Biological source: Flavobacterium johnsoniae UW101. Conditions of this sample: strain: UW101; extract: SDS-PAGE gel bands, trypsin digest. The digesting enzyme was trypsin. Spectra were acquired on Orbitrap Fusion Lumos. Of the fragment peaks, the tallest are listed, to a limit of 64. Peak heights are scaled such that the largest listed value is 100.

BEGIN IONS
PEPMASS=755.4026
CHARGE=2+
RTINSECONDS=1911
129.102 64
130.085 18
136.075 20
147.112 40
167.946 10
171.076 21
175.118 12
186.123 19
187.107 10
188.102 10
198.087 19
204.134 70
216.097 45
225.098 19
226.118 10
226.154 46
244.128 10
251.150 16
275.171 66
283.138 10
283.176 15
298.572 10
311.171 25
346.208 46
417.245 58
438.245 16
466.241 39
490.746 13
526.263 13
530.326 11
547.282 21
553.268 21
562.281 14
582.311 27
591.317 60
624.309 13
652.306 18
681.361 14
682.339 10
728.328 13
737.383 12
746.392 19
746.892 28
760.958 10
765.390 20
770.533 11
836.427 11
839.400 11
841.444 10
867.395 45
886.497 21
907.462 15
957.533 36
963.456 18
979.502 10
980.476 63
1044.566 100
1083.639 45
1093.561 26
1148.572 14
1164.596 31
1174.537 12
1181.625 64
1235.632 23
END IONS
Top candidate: NTLHSANELLAAAGK
Reliability: 0.99
PTMs: none; Molecular formula: C64H108N20O22; Cleavages seen: 12 of 14; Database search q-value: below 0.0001; Residues whose order the peaks leave open: N1-T2, N7-E8
Fragment matches:
| m/z | ion |
|---|---|
| 1044.566 | y11+ |
| 204.134 | y2+ |
| 275.171 | y3+ |
| 129.102 | y1-H2O+ |
| 1181.625 | y12+ |
| 980.476 | b9+ |
| 591.317 | y12++ |
| 417.245 | y5+ |
| 346.208 | y4+ |
| 216.097 | b2+ |
| 867.395 | b8+ |
| 147.112 | y1+ |
| 466.241 | b4+ |
| 957.533 | y10+ |
| 1164.596 | b11+ |
| 746.892 | prec-NH3++ |
| 582.311 | y12-H2O++ |
| 1093.561 | b10+ |
| 311.171 | b3-H2O+ |
| 1235.632 | b12+ |
| 553.268 | b5+ |
| 547.282 | b10++ |
| 886.497 | y9+ |
| 746.392 | prec-H2O++ |
| 198.087 | b2-H2O+ |
| 186.123 | y2-H2O+ |
| 225.098 | internal HS |
| 963.456 | b9-NH3+ |
| 130.085 | y1-NH3+ |
| 251.150 | internal LH |
| 438.245 | a4+ |
| 490.746 | b9++ |
| 624.309 | b6+ |
| 839.400 | a8+ |
| 530.326 | y6+ |
| 188.102 | a2+ |
| 187.107 | y2-NH3+ |